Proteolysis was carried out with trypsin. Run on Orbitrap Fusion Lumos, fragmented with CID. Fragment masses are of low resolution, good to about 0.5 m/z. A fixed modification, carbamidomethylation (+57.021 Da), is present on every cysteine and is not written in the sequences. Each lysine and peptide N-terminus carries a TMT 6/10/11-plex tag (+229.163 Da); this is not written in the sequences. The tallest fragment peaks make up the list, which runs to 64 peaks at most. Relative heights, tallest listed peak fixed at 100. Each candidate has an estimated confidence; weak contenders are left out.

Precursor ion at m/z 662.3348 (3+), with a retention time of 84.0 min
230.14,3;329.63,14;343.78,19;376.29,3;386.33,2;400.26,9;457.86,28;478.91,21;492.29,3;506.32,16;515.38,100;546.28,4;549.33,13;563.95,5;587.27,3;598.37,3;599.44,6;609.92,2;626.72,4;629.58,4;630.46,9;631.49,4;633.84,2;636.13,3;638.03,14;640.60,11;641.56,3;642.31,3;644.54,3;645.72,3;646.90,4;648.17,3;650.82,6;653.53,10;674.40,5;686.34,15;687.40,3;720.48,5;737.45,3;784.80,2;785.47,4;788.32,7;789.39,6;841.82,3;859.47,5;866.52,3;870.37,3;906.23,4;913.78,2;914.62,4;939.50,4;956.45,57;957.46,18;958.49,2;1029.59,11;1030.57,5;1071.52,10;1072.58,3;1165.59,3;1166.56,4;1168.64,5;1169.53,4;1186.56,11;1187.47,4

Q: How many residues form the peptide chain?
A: It contains 15 residues.

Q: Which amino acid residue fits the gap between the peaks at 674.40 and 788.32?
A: Gap 113.92: asparagine (N), residue mass 114.04.

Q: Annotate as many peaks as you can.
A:
546.28: y4+
674.40: y5+
788.32: y6+
859.47: y7+
956.45: y8+
478.91: y8++
1071.52: y9+
1186.56: y10+
492.29: b2+
549.33: b3+
686.34: b4+
343.78: b4++
914.62: b6+
457.86: b6++
1029.59: b7+
515.38: b7++
563.95: b8++
599.44: b9++
720.48: b11++
939.50: y8-NH3+
506.32: b7-H2O++
400.26: y3-NH3+ or b5++
687.40: b4+ M+1
957.46: y8+ M+1
1030.57: b7+ M+1
1072.58: y9+ M+1
1187.47: y10+ M+1

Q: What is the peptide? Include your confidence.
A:
1. VYGHLDDPANQEIER, near certain, 99%

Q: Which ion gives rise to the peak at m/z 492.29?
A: At m/z 492.29 the ion is b2+, which denotes the first 2 residues (VY), charge 1+.

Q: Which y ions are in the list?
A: y4, y5, y6, y7, y8, y9 and y10.

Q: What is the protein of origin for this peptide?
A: Aconitate hydratase, mitochondrial (Aco2, Q99KI0), residues 70 to 84.

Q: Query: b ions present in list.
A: b2, b3, b4, b6, b7, b8, b9 and b11.